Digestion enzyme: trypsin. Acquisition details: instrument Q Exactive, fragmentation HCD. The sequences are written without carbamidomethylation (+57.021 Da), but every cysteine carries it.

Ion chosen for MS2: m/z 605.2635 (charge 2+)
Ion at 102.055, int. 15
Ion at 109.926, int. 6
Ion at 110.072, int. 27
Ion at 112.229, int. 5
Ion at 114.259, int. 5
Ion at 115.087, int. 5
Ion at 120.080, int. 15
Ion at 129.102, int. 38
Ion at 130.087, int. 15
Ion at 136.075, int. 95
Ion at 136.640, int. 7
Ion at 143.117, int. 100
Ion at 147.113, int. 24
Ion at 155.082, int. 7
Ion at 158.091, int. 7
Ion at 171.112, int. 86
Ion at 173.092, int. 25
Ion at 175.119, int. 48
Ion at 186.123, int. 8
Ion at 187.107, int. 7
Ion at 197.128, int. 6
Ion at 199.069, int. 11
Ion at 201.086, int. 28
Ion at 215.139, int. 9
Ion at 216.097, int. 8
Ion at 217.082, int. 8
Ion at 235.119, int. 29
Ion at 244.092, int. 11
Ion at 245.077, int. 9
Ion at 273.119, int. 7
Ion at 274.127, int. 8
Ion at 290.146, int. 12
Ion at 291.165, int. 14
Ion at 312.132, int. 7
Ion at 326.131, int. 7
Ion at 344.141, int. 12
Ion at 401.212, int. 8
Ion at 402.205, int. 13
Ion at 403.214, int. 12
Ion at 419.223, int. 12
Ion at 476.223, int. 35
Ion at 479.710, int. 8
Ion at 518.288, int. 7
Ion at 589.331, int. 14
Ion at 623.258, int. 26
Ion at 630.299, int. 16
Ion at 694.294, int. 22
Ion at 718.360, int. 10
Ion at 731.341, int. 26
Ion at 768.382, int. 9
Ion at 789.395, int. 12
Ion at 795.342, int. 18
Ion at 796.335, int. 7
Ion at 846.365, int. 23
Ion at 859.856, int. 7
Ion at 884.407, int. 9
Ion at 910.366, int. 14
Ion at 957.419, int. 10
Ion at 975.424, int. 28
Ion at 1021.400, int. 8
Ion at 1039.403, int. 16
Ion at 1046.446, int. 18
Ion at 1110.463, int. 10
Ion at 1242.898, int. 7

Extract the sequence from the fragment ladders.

Precursor m/z = 605.2635, charge = 2+, neutral mass = 1208.512 Da.

y series, read from the C-terminus, starting from water plus a proton (19.018):
y1 175.119: +156.101 = R
y2 290.146: +115.027 = D
y3 476.223: +186.077 = W
y4 623.258: +147.035 = M(+15.99)
y5 694.294: +71.036 = A
y6 795.342: +101.048 = T
y7 910.366: +115.024 = D
y8 1039.403: +129.037 = E
Delta mass, final y ion to intact peptide (MH+): 170.12 = a gap that may be A + V, or G + L/I (this step gives no order)

Sequence with mass gaps: {170.12}EDTAM[Oxidation]WDR.

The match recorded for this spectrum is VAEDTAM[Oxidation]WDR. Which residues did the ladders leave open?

- VA: calculated 170.106, observed 170.12
Total: 1208.513 Da calculated, 1208.512 Da from the precursor.

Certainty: 99%
Annotation: 143.117 = a2, 171.112 = b2, 175.119 = y1, 476.223 = y3, 623.258 = y4, 731.341 = y6-CH4SO, 846.365 = y7-CH4SO, 694.294 = y5, 1046.446 = y9-CH4SO, 795.342 = y6, 630.299 = y5-CH4SO, 1039.403 = y8, 102.055 = E immonium, 910.366 = y7, 290.146 = y2, 1021.400 = y8-H2O, 273.119 = y2-NH3, 158.091 = y1-NH3